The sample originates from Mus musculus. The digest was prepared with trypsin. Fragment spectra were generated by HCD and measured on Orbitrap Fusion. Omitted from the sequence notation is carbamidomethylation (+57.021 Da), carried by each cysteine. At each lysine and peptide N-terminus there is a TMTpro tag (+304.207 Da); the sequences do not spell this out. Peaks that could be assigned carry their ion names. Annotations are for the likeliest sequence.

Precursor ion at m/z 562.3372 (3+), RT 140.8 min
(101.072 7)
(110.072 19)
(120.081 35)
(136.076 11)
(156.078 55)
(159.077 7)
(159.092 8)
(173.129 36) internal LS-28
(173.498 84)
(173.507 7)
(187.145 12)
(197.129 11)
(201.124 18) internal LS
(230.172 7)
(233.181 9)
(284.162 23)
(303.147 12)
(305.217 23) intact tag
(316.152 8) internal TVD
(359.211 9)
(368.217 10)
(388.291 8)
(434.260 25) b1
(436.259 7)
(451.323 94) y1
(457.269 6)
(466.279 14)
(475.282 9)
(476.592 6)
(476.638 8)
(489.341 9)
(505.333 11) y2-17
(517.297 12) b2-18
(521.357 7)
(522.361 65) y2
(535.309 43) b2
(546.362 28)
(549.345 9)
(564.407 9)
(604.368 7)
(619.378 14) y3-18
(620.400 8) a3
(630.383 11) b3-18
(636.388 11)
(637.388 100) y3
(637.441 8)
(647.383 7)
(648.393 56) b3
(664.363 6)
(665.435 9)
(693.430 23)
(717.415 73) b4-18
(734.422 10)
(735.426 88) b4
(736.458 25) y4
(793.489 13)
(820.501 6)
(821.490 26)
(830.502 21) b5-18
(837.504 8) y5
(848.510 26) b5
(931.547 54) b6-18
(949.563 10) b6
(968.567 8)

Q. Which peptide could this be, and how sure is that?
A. ETLSLTVDAK
Posterior probability: 99%

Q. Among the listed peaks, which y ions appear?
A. y1, y2, y3, y4 and y5.

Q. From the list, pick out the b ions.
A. b1, b2, b3, b4, b5 and b6.

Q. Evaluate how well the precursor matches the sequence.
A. Using the theoretical m/z of 562.3374, one obtains an error of -0.4 ppm.

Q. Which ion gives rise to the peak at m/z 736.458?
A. That peak, m/z 736.458, is y4: the last 4 residues (VDAK), charge 1+.